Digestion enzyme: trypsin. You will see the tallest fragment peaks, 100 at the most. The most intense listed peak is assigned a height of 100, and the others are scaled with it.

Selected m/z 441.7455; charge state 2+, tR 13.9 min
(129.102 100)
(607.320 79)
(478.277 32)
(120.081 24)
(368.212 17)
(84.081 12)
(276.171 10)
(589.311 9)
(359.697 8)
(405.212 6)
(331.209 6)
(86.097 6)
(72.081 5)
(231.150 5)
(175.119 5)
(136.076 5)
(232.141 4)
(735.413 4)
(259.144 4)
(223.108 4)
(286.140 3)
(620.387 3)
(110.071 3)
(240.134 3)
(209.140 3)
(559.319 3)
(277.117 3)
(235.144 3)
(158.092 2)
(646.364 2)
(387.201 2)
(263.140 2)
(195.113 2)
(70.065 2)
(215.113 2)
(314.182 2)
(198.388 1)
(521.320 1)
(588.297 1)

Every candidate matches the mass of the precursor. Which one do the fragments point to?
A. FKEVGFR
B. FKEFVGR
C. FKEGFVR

B, peptide FKEFVGR. How many b and y ions match? 7 for A, 9 for B and 7 for C.

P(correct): 0.99
Matched peaks: 72.081: immonium V, 84.081: immonium K-NH3, 120.081: immonium F, 158.092: y1-NH3, 175.119: y1, 215.113: y2-NH3, 232.141: y2, 259.144: b2-NH3, 276.171: b2, 277.117: internal-EF, 314.182: y3-NH3, 331.209: y3, 359.697: y6-NH3^2, 368.212: y6^2, 387.201: b3-H2O, 405.212: b3, 478.277: y4, 589.311: y5-H2O, 607.320: y5, 735.413: y6